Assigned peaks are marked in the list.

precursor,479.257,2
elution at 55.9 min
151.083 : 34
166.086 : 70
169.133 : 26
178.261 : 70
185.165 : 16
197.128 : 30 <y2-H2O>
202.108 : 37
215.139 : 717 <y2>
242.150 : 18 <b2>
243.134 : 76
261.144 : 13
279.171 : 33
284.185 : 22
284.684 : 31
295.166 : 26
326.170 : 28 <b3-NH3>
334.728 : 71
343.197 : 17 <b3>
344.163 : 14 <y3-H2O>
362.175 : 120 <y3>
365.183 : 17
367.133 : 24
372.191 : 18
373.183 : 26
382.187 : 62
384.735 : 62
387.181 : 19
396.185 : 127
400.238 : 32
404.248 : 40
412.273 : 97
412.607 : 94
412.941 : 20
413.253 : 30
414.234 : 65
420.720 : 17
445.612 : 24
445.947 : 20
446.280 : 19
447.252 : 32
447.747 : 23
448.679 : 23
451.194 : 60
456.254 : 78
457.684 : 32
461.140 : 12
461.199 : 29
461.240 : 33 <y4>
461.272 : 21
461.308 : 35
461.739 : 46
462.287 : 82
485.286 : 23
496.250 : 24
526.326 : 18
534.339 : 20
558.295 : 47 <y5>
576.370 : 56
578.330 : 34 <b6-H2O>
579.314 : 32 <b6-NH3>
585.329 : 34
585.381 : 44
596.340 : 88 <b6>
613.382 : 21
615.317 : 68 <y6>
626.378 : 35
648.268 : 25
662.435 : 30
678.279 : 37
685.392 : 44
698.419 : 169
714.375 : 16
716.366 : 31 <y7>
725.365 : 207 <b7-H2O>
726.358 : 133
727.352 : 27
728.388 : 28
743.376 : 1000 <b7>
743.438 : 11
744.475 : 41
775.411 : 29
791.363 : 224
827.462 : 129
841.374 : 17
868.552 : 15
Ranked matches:
- QLTGPVM[Oxidation]PV, probability 0.99
PTMs: oxidation on M7; Chemical formula: C42H72N10O13S; Calculated mass: 956.5001 Da; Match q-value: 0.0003; From protein: Large ribosomal subunit protein eL13 (RPL13, P26373)

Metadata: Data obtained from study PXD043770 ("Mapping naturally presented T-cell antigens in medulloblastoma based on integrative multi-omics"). Species sampled: Homo sapiens. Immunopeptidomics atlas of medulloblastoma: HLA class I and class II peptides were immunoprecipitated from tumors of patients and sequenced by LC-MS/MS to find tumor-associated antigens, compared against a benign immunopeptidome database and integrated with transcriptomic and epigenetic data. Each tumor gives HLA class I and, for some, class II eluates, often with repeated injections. Peptides analyzed as is, no protease digest. The spectra come from Orbitrap Fusion Lumos, and fragmentation was by CID.